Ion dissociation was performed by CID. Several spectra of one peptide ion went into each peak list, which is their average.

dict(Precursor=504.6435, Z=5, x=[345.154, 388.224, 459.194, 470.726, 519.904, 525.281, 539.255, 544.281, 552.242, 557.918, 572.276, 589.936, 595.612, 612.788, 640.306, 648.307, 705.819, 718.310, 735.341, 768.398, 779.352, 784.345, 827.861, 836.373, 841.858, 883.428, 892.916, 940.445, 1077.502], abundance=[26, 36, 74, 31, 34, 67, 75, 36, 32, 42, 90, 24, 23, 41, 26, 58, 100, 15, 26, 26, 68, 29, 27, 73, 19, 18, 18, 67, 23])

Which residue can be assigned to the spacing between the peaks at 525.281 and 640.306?
Delta = 115.025; match: aspartate (D) (residue mass 115.027).

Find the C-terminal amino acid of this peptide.
That is arginine (R).

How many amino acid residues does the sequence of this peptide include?
A total of 22 residues.

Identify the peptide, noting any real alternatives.
MVNNIYLNFDAFHGDKDHGGVR
Confidence: 99%

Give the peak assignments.
388.224: y4, 525.281: y5, 640.306: y6, 768.398: y7, 883.428: y8, 940.445: y9, 470.726: y9++, 1077.502: y10, 539.255: y10++, 612.788: y11++, 648.307: y12++, 705.819: y13++, 779.352: y14++, 519.904: y14+++, 836.373: y15++, 557.918: y15+++, 892.916: y16++, 595.612: y16+++, 345.154: b3, 459.194: b4, 572.276: b5, 735.341: b6, 827.861: y15-NH3++, 718.310: b6-NH3, 544.281: a5

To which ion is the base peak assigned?
That's y13++ at m/z 705.819, in other words the last 13 residues (DAFHGDKDHGGVR), charge 2+.

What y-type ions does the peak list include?
y4, y5, y6, y7, y8, y9, y10, y11, y12, y13, y14, y15 and y16.

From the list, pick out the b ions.
b3, b4, b5 and b6.